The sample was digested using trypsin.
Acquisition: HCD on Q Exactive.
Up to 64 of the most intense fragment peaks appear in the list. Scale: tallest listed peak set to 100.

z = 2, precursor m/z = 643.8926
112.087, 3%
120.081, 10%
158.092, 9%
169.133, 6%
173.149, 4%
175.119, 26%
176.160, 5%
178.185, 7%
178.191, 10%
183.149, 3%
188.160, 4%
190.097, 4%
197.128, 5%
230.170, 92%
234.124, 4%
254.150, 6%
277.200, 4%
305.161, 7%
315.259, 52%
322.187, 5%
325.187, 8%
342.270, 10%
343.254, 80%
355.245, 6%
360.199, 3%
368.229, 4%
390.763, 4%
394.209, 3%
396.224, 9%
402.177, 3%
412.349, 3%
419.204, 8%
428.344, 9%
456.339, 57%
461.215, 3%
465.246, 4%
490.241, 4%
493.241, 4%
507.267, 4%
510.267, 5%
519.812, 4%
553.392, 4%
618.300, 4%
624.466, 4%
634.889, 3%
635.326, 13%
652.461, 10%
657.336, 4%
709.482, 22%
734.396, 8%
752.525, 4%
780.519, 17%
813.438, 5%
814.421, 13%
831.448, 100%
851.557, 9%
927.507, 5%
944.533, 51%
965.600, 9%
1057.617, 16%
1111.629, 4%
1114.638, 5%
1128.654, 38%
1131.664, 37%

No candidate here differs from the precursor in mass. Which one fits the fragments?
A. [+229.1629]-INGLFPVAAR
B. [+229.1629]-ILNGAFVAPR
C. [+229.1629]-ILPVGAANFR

C
The b and y ions that match come to 3 for A, 5 for B and 15 for C.

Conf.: 99%
Fragment matches: 112.087 [R-17 immonium], 120.081 [F immonium], 158.092 [y1-17], 169.133 [internal PV-28], 175.119 [y1], 197.128 [internal PV], 230.170 [intact tag], 254.150 [internal PVG], 305.161 [y2-17], 315.259 [a1], 322.187 [y2], 325.187 [internal PVGA], 343.254 [b1], 396.224 [internal PVGAA], 419.204 [y3-17], 428.344 [a2], 456.339 [b2], 490.241 [y4-17], 507.267 [y4], 510.267 [internal PVGAAN], 553.392 [b3], 618.300 [y6-17], 624.466 [a4], 634.889 [precursor-18(2+)], 635.326 [y6], 652.461 [b4], 709.482 [b5], 734.396 [y7], 752.525 [a6], 780.519 [b6], 814.421 [y8-17], 831.448 [y8], 851.557 [b7], 927.507 [y9-17], 944.533 [y9], 965.600 [b8]